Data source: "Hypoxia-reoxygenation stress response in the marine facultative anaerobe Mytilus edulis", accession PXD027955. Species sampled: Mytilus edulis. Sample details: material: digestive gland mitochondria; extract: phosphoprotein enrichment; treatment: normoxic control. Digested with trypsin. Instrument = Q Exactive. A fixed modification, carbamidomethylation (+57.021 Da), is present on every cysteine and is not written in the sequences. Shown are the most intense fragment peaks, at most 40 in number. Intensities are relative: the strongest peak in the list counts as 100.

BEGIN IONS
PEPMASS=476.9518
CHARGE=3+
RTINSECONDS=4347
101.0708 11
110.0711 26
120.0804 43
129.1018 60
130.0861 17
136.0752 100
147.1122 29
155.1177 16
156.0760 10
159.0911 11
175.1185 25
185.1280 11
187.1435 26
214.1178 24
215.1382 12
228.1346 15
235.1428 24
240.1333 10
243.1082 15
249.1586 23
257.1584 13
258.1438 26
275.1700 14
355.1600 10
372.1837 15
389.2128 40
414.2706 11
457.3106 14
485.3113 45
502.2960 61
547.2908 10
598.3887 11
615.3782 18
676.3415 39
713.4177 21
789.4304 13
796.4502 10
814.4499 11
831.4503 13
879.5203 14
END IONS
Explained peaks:
m/z 147.1122: y(1)
m/z 275.1700: y(2)
m/z 389.2128: y(3)
m/z 502.2960: y(4)
m/z 615.3782: y(5)
m/z 831.4503: y(7)
m/z 414.2706: b(4)
m/z 485.3113: b(5)
m/z 598.3887: b(6)
m/z 713.4177: b(7)
m/z 129.1018: y(1)-18
m/z 130.0861: y(1)-17
m/z 257.1584: y(2)-18
m/z 258.1438: y(2)-17
m/z 372.1837: y(3)-17
m/z 796.4502: b(8)-18
m/z 457.3106: a(5)
m/z 101.0708: immonium Q
Candidates, best first:
1. KTAIAIDTIINQK: 0.99
Modifications: none | Elemental formula: C63H113N17O20 | Share of listed intensity explained: 47% | Bonds covered: 9 of 12 | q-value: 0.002 | Observed mass: 1427.834 Da | Specificity: one end was not made by the enzyme | Order not fixed by the main ion series: K1-I4